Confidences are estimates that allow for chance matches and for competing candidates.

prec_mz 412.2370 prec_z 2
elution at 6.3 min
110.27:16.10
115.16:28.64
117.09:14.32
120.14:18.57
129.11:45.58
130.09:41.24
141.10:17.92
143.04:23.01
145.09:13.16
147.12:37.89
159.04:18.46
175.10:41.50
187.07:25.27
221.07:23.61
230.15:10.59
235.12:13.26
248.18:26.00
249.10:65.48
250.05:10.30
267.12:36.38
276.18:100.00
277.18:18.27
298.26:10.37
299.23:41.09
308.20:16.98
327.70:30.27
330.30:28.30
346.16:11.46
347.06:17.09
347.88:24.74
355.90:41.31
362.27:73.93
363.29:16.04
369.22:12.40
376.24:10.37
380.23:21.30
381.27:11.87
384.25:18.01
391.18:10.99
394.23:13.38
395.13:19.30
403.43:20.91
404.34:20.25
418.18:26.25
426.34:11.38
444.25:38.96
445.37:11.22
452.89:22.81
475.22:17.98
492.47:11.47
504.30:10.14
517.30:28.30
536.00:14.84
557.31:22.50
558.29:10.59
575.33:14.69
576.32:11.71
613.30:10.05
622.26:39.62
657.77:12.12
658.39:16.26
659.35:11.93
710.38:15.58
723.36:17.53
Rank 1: EHLPVTK
Estimated probability: 0.99
Error: -0.6 ppm; Intensity explained: 30%; Protein match: Contactin-associated protein-like 4 (CNTNAP4, Q9C0A0); Position in protein: 757-763; Precursor neutral mass: 822.459 Da; Order not shown by the fragments: P4-V5
Peak assignments: b3-H2O 362.27 | b2-H2O 249.10 | y1-H2O 129.11 | y4 444.25 | y1 147.12 | b2 267.12 | y2 248.18 | y6²⁺ 347.88 | y5 557.31 | b3 380.23 | parent-H2O²⁺ 403.43 | b3-H2O iso1 363.29 | y4 iso1 445.37

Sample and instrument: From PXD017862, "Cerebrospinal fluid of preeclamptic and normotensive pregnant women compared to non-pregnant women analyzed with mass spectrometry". The sample was taken from Homo sapiens. CSF (1 mL) taken before anesthetic administration, centrifuged within one hour, stored at -80 °C; label-free LC-MS/MS on an Orbitrap Fusion Lumos. Sample conditions: material: cerebrospinal fluid; clinical group: non-pregnant. Peptides were generated by digestion with trypsin. The measurements used Orbitrap Fusion Lumos as the mass spectrometer and HCD for fragmentation. Fragments were measured at unit resolution, so match them within 0.5 m/z.